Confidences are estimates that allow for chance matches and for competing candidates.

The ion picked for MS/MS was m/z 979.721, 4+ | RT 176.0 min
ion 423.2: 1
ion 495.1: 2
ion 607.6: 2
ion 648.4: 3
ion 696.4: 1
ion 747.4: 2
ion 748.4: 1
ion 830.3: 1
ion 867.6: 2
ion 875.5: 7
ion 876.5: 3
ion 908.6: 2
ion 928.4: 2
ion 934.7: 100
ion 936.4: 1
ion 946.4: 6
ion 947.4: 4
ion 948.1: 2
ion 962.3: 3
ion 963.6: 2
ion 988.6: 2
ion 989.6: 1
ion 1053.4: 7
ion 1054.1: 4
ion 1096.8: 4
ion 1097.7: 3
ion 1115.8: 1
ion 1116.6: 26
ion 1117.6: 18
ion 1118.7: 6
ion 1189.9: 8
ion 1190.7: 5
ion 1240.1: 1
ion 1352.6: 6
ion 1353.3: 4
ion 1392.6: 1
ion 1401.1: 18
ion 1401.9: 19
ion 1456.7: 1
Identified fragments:
b3: 648.4
b4: 747.4
b4 iso1: 748.4
b5: 875.5
b5 iso1: 876.5
y8: 934.7
b6: 988.6
b6 iso1: 989.6
y19++: 1096.8
b7: 1116.6
b7 iso1: 1117.6
y20++: 1189.9
y23++: 1352.6
y24++: 1401.1
Leading candidate: [TMT6plex]-C[Carbamidomethyl]EEVQLQPPEVWSPDPC[Carbamidomethyl]QPHSHDFLTDAIVR, 0.90
Molecular formula: C169[13C]4H260N45[15N]O54S2 | Theoretical neutral mass: 3914.8559 Da | From protein: E3 ubiquitin-protein ligase TRIM41 (TRIM41, Q8WV44) | Species: Homo sapiens | Measured neutral mass: 3914.855 Da | Order taken from the database: C1-E3, P9-V11, S13-D23, F24-R31

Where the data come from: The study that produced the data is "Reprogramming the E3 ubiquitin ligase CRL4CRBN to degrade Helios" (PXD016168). Origin (species): Homo sapiens. Experimental condition: run type: fraction series; strain: Jurkat; material: cells; health: T-cell acute lymphoblastic leukemia cell line; time: 4 hours; tmt channels: vehicle (DMSO) x3, ALV1 1 µM, ALV2 1 µM; fraction: 21. The digestion used trypsin. Instrument = Orbitrap Fusion Lumos; fragmentation = CID. The fragment scans are low resolution (about ±0.5 m/z).